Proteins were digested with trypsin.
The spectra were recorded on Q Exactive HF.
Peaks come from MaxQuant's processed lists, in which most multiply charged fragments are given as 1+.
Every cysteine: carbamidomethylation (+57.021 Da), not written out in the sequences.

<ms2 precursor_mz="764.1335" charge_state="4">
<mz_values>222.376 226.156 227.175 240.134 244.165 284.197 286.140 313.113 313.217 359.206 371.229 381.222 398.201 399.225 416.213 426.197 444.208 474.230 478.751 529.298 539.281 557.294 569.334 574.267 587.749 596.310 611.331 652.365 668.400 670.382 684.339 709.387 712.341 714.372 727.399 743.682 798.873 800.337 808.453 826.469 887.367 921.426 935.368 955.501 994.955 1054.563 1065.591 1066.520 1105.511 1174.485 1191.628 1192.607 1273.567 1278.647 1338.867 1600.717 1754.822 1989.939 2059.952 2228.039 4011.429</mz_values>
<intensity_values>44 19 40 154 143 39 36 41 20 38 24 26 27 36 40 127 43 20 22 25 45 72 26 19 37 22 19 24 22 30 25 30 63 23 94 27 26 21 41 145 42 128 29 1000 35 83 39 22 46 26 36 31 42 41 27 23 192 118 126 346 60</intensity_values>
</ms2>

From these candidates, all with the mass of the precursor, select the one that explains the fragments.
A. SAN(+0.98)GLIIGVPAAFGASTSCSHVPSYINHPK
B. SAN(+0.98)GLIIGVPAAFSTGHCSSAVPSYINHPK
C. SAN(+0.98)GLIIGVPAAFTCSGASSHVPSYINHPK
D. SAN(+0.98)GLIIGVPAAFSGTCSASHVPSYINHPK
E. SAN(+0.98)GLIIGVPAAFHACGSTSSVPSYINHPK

D - SAN(+0.98)GLIIGVPAAFSGTCSASHVPSYINHPK.

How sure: fairly high, 95%
Explained peaks:
y8 955.50
y21 2228.04
y16 1754.82
PAA internal 240.13
b9 826.47
y2 244.17
y17 2+ 921.43
b5-H2O 426.20
y19 2059.95
b8 727.40
y9 1054.56
b6 557.29
PSYINH internal 712.34
y21-H2O 2+ 1105.51
b6-H2O 539.28
b5 444.21
b9-H2O 808.45
b4-H2O 313.11
y11 1278.65
a5 416.21
LI internal 227.18
GLI internal 284.20
b12 1065.59
y10 1191.63
N(+0.98)GLI internal 399.23
N(+0.98)GL internal 286.14
y18 2+ 994.96
b8-H2O 709.39
b7 670.38
y14 2+ 798.87
y3 381.22
a6 529.30
b7-H2O 652.37
y10 2+ 596.31
PAAFS internal 474.23
y2-H2O 226.16